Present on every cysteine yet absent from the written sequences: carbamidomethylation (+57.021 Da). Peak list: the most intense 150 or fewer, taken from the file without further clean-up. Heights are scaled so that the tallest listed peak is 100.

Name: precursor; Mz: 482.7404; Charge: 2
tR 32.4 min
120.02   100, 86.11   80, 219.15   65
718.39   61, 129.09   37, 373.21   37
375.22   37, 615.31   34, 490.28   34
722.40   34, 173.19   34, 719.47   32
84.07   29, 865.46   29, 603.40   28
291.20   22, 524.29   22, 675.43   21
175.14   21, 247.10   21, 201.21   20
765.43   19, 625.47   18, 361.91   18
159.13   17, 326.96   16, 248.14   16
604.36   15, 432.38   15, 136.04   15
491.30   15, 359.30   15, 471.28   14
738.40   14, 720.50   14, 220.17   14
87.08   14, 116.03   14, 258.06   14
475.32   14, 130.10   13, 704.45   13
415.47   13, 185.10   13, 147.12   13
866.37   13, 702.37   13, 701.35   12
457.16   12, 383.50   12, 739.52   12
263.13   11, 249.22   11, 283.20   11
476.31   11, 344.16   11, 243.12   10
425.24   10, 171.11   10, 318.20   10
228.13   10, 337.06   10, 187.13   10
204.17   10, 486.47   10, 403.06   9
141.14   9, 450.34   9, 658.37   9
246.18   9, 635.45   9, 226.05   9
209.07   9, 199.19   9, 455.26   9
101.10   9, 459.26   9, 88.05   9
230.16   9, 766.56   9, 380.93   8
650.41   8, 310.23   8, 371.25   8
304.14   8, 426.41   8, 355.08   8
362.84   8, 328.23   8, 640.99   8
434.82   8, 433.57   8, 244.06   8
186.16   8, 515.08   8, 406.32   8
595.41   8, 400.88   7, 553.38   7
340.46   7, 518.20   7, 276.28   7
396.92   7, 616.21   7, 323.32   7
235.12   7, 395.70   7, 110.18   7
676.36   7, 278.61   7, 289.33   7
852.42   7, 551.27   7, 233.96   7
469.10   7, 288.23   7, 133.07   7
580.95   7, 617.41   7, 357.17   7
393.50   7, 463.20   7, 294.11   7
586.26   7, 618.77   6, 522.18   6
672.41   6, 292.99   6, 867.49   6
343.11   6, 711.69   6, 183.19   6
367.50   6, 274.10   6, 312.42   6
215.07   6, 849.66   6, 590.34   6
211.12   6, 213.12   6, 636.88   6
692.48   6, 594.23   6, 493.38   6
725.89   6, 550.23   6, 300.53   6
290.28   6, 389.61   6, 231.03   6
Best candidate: VFDLDGNGK - very high
Calculated monoisotopic mass: 963.4662 Da; Error: +0.1 ppm; Intensity explained: 32%; Backbone bonds with an ion: 8 of 8; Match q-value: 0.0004; Protein: Calcium-dependent protein kinase 1 (CDPK2A, S8F5F3); Location: 657-665; Stretches of unproven order: none
Matched peaks:
| m/z | ion |
|---|---|
| 86.11 | immonium L/I |
| 120.02 | immonium F |
| 129.09 | y1-H2O |
| 147.12 | y1 |
| 187.13 | y2-NH3 |
| 204.17 | y2 |
| 219.15 | a2 |
| 247.10 | b2 |
| 318.20 | y3 |
| 344.16 | b3-H2O |
| 375.22 | y4 |
| 475.32 | b4 |
| 490.28 | y5 |
| 491.30 | y5 isotope |
| 590.34 | b5 |
| 603.40 | y6 |
| 701.35 | y7-NH3 |
| 718.39 | y7 |
| 719.47 | y7 isotope |
| 865.46 | y8 |
| 866.37 | y8 isotope |

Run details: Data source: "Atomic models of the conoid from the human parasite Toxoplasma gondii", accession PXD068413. The sample material stems from Toxoplasma gondii. The proteins were cleaved with trypsin. For these measurements the instrument was Orbitrap Eclipse. Low-resolution MS/MS; allow 0.5 m/z on fragment masses.